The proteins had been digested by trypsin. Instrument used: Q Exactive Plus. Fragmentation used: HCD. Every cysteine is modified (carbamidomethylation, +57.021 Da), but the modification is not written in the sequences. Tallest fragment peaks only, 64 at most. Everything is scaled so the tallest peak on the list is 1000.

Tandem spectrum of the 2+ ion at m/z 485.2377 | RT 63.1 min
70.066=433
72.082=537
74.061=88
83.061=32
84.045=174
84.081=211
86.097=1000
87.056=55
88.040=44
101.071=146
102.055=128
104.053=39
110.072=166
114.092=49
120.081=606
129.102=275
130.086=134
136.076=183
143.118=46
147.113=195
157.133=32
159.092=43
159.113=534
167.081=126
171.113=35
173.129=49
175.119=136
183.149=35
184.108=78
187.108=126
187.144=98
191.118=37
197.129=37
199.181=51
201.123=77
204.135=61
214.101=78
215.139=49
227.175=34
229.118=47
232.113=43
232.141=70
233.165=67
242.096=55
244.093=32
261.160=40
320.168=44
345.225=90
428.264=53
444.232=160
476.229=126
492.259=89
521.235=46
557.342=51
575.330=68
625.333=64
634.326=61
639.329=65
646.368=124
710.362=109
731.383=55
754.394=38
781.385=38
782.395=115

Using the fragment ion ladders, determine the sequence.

The precursor's neutral mass is 968.461 Da, given m/z 485.2377 and charge 2+.

Beginning at water plus a proton (19.018), read the y ions from the C-terminus:
y1 175.119: +156.101 = R
y2 232.141: +57.022 = G
y3 345.225: +113.084 = L/I
y4 492.259: +147.034 = M(+15.99)
y5 639.329: +147.070 = F
y6 710.362: +71.033 = A
From the end of the y ladder to the whole peptide (MH+): 259.11 = tentatively C(+57.02) + V, or M + Q, order unknown

What the steps support is [259.11]AFM[+15.9949]LGR; they leave the rest open. I and L are not distinguished.

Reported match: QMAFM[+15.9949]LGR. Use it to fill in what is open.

259.11: QM, 259.099 by calculation
Whole peptide: calculated 968.457 Da, measured 968.461.

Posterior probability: 99%
Assignments: 175.119 y1; 232.141 y2; 345.225 y3; 492.259 y4; 639.329 y5; 320.168 y5++; 710.362 y6; 428.264 y4-CH4SO; 575.330 y5-CH4SO; 646.368 y6-CH4SO; 242.096 b2-H2O; 101.071 a1; 232.113 a2; 476.229 precursor-H2O++; 84.045 imm(Q-NH3); 86.097 imm(L/I); 104.053 imm(M); 120.081 imm(F)